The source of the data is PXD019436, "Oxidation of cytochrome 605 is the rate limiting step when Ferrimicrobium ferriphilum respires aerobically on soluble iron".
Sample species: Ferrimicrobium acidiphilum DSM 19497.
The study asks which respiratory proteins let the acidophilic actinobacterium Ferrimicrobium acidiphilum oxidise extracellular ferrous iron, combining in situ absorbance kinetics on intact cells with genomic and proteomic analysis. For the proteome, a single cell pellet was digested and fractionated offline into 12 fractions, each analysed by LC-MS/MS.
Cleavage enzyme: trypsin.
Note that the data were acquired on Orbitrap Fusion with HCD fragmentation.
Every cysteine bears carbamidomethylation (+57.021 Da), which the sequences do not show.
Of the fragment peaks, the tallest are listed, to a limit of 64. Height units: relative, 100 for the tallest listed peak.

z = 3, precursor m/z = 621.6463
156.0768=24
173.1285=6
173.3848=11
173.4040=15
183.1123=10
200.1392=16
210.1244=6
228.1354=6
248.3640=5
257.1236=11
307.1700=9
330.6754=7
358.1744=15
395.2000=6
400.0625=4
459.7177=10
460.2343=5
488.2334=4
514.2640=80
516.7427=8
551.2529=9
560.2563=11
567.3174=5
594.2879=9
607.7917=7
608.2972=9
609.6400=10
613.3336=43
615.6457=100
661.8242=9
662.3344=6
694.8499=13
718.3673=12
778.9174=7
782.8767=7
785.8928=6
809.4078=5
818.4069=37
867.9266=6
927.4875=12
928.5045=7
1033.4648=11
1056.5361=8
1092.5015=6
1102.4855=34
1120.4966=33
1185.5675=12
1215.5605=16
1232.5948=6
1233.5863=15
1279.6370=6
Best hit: QVAELHEEGGSLVGVTTH - 99%
Elemental formula: C79H127N23O29; Calculated monoisotopic mass: 1861.9170 Da; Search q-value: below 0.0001; Protein: Thioredoxin reductase (trxB, A0A0D8FW26); Protein positions: 213-230; Taxon: Ferrimicrobium acidiphilum; Peptide ends: one end was not made by the enzyme
Marked peaks:
156.0768 y1
200.1392 a2
210.1244 b2-H2O
228.1354 b2
257.1236 y2
307.1700 y6^2
330.6754 b6-H2O^2
358.1744 y3
395.2000 b7-H2O^2
459.7177 b8-H2O^2
488.2334 b9-H2O^2
514.2640 y5
516.7427 b10-H2O^2
560.2563 b11-H2O^2
613.3336 y6
615.6457 p-H2O^3
661.8242 y13^2
694.8499 b14-H2O^2
718.3673 y14^2
782.8767 y15^2
809.4078 y16-H2O^2
818.4069 y16^2
867.9266 y17^2
927.4875 y10
1033.4648 b10-NH3
1056.5361 y11
1120.4966 b11-NH3
1185.5675 y12
1232.5948 b12-H2O
1233.5863 b12-NH3